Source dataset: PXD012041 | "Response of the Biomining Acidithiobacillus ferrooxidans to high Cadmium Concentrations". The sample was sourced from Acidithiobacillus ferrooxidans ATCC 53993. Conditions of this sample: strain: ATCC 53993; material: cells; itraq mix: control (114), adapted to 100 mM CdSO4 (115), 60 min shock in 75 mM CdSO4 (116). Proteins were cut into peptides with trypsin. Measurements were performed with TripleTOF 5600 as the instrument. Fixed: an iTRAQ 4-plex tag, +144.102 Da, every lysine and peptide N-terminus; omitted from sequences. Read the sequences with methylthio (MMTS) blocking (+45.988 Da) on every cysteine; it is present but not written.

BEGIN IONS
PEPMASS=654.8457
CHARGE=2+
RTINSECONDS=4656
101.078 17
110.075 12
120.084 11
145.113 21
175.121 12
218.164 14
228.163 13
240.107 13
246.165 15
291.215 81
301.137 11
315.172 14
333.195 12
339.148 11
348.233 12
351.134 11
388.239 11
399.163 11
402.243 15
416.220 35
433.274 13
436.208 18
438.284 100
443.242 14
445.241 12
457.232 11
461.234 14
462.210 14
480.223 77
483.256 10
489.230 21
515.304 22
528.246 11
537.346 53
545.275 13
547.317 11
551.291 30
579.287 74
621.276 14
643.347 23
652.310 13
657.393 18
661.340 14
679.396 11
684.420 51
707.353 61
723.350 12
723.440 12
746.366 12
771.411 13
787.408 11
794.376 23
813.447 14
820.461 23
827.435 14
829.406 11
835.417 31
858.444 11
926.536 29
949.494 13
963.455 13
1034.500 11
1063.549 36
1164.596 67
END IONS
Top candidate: TNEYAALLGGR
Probability correct: 90%
Not ruled out: none
Monoisotopic mass: 1307.6955 Da | Matched intensity: 14% | Bonds covered: 8 of 10 | Residues the ladder does not order: L8-G10
Peak annotations: y1 = 175.121; y4 = 402.243; y7 = 657.393; y8 = 820.461; y9 = 949.494; y10 = 1063.549; b3 = 489.230; b4 = 652.310; b5 = 723.350; b6 = 794.376; a1 = 218.164
Looks chimeric with: STM(ox)VQQQANQFVFK (3+, m/z 654.01): y1 = 291.215; y2 = 438.284; b3 = 480.223; y3 = 537.346; b4 = 579.287; y4 = 684.420; b8 = 1034.500